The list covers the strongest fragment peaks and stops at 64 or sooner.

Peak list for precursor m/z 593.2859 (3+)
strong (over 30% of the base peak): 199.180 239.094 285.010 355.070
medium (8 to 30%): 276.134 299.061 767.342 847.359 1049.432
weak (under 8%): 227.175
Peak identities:
mz,ion
847.36,y7
1049.43,y9 +SD
227.18,b2 +IL
767.34,y13-H2O^2
199.18,a2
First choice: ILQFQVSDESEMSHK
Match probability: 0.60
Observed mass: 1776.836 Da

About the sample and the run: The sample derives from Caenorhabditis elegans. Sample conditions: material: whole animals, neuronal proteins labelled by TurboID; genotype: pan-neuronal pkc-1(A160E) gain of function; pan-neuronal TurboID; time: young adult; extract: streptavidin-enriched proteins, total peptides. The digesting enzyme was trypsin. Spectra were acquired by HCD fragmentation; the instrument was Q Exactive HF.